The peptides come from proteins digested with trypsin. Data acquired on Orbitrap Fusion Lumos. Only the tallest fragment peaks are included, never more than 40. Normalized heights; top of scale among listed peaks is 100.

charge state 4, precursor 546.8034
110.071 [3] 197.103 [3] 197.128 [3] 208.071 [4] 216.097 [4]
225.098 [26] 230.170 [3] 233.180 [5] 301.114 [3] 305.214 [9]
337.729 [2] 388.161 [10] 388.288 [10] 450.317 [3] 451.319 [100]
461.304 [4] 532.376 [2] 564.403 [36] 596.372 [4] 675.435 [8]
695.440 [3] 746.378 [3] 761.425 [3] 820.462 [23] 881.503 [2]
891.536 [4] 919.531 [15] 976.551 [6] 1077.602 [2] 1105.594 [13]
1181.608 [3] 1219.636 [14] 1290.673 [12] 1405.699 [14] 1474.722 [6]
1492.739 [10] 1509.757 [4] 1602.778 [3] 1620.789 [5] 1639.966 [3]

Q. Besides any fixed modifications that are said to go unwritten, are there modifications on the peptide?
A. Yes. Modification list: a TMTpro tag on K4 and a TMTpro tag on K14.

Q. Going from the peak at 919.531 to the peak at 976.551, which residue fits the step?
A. Spacing 57.020 -> glycine (G), residue mass 57.021.

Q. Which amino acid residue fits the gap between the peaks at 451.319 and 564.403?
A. Spacing 113.084 -> leucine or isoleucine (L/I), residue mass 113.084.

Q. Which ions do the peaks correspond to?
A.
y1 +K[+304.2071]	451.32
y2 +I	564.40
b2 +SH	225.10
b3 +Y	388.16
b4 +K[+304.2071]	820.46
b5 +V	919.53
b6 +G	976.55
b7 +E	1105.59
b8 +N	1219.64
b9 +A	1290.67
b10 +D	1405.70
b11 +S	1492.74
b12 +Q	1620.79
y3-NH3	675.44
b11-H2O	1474.72
b12-H2O	1602.78
a2	197.10
a5	891.54
a7	1077.60
internal-SQ	216.10
internal-GEN	301.11
internal-K[+304.2071]V	532.38
internal-YK[+304.2071]	596.37
internal-YK[+304.2071]V	695.44
Imm-H	110.07
cleaved tag	305.21

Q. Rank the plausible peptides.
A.
- SHYK[+304.2071]VGENADSQIK[+304.2071] - confident, 99%

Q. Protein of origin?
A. Histone H1.0 (H1-0, P10922), residues 56 to 69 (not unique: other genes encoding it, 1).

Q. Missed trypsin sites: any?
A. The missed-cleavage count is 1, with no cut after K4.